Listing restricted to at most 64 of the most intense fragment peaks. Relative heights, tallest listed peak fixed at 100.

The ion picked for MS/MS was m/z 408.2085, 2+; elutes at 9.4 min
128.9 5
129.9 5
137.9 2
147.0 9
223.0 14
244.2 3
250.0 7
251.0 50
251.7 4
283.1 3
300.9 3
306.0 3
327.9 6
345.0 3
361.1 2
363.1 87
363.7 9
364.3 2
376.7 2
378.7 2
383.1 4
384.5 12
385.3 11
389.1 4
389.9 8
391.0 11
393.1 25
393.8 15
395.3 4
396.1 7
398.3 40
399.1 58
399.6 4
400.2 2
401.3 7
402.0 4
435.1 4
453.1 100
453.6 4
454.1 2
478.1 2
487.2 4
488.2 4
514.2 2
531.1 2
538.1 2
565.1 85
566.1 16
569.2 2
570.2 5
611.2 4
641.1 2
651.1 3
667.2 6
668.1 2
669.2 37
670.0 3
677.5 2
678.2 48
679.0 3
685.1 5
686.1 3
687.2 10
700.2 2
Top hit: HLSDLCK - 0.99
Formula: C34H58N10O11S | Monoisotopic mass: 814.4007 Da | Matched intensity: 66% | Backbone bonds with an ion: 6 of 6 | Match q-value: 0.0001 | Protein match: Immunoglobulin J chain (JCHAIN, P01591) | Neutral mass: 814.402 Da | Residues the ladder does not order: none
Ions assigned:
128.9 5 y1-H2O+
129.9 5 unassigned
137.9 2 unassigned
147.0 9 y1+
223.0 14 a2+
244.2 3 unassigned
250.0 7 y2+
251.0 50 b2+
251.7 4 unassigned
283.1 3 unassigned
300.9 3 unassigned
306.0 3 unassigned
327.9 6 unassigned
345.0 3 unassigned
361.1 2 unassigned
363.1 87 y3+
363.7 9 unassigned
364.3 2 unassigned
376.7 2 unassigned
378.7 2 unassigned
383.1 4 unassigned
384.5 12 unassigned
385.3 11 unassigned
389.1 4 unassigned
389.9 8 unassigned
391.0 11 unassigned
393.1 25 unassigned
393.8 15 unassigned
395.3 4 unassigned
396.1 7 unassigned
398.3 40 unassigned
399.1 58 precursor-H2O++
399.6 4 unassigned
400.2 2 unassigned
401.3 7 unassigned
402.0 4 unassigned
435.1 4 b4-H2O+
453.1 100 b4+
453.6 4 unassigned
454.1 2 unassigned
478.1 2 y4+
487.2 4 unassigned
488.2 4 unassigned
514.2 2 unassigned
531.1 2 unassigned
538.1 2 unassigned
565.1 85 y5+
566.1 16 y5+ isotope
569.2 2 unassigned
570.2 5 unassigned
611.2 4 unassigned
641.1 2 unassigned
651.1 3 b6-H2O+
667.2 6 unassigned
668.1 2 unassigned
669.2 37 b6+
670.0 3 b6+ isotope
677.5 2 unassigned
678.2 48 y6+
679.0 3 unassigned
685.1 5 unassigned
686.1 3 unassigned
687.2 10 unassigned
700.2 2 unassigned

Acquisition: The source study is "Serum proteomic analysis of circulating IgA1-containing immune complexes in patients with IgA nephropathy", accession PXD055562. organism=Homo sapiens. Digestion enzyme: trypsin. MS instrument: LTQ Orbitrap Velos. Fragment tolerance: 0.5 m/z.